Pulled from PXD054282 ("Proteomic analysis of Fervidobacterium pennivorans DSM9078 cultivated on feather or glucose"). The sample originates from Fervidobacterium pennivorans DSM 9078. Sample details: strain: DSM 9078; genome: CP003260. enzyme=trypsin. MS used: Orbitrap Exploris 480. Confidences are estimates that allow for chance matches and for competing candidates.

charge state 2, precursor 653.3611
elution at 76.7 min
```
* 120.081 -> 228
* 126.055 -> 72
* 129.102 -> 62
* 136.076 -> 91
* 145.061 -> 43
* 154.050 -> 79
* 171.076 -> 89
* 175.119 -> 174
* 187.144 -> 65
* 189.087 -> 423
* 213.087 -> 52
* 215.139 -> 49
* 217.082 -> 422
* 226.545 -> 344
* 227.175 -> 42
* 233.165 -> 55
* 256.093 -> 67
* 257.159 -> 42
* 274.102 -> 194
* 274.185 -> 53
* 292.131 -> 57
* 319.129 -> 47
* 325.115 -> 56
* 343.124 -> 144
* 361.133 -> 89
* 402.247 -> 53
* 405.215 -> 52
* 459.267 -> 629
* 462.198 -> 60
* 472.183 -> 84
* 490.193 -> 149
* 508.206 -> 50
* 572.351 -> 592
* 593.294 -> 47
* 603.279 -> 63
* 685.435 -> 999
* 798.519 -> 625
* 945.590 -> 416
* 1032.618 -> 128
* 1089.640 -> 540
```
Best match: SEGSFILLGQVR, 0.99
PTMs: none; Elemental formula: C58H96N16O18; Mass error: -0.9 ppm; Bonds covered: 10 of 11; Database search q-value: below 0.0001; Order not shown by the fragments: S1-E2
Fragment assignments: 120.081 F immonium, 145.061 GS internal, 175.119 y1, 189.087 a2, 217.082 b2, 227.175 IL internal, 256.093 b3-H2O, 257.159 y2-NH3, 274.102 b3, 274.185 y2, 292.131 GSF internal, 343.124 b4-H2O, 361.133 b4, 402.247 y3, 405.215 GSFI internal, 459.267 y4, 490.193 b5-H2O, 508.206 b5, 572.351 y5, 603.279 b6-H2O, 685.435 y6, 798.519 y7, 945.590 y8, 1032.618 y9, 1089.640 y10